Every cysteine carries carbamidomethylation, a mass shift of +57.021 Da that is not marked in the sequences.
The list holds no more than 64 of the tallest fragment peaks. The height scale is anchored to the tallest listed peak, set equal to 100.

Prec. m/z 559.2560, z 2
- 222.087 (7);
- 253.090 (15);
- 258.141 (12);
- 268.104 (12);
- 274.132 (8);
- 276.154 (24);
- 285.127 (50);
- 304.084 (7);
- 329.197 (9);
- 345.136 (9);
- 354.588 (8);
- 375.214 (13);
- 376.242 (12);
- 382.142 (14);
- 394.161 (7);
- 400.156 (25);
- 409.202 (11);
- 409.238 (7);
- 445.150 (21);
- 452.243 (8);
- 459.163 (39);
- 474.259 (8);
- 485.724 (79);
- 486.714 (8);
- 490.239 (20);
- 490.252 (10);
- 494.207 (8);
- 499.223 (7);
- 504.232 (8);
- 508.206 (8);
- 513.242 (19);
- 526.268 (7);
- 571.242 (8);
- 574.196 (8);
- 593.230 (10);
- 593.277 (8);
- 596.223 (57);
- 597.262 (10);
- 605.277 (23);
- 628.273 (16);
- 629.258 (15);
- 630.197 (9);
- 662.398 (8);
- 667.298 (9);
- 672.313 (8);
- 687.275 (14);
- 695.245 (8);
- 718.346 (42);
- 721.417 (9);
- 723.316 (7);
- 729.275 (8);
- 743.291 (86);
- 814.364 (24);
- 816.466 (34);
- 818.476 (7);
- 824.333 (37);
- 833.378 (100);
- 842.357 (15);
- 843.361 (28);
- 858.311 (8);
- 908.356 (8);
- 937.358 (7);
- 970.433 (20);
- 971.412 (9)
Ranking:
1. FHDIDDVEK (99%)
Elemental formula: C49H72N12O18
Theoretical neutral mass: 1116.5088 Da
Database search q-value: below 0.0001
Precursor neutral mass: 1116.497 Da
Order not shown by the fragments: none
Peak assignments: 276.154 y2+ | 375.214 y3+ | 490.252 y4+ | 605.277 y5+ | 718.346 y6+ | 833.378 y7+ | 970.433 y8+ | 485.724 y8++ | 285.127 b2+ | 400.156 b3+ | 513.242 b4+ | 628.273 b5+ | 743.291 b6+ | 842.357 b7+ | 971.412 b8+ | 258.141 y2-H2O+ | 382.142 b3-H2O+ | 814.364 a7+

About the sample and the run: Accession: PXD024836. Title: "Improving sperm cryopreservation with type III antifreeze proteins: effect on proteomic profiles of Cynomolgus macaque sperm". Experimental condition: organism: Macaca fascicularis; material: sperm. Enzymatic digestion was performed using trypsin. The spectra were recorded on timsTOF Pro.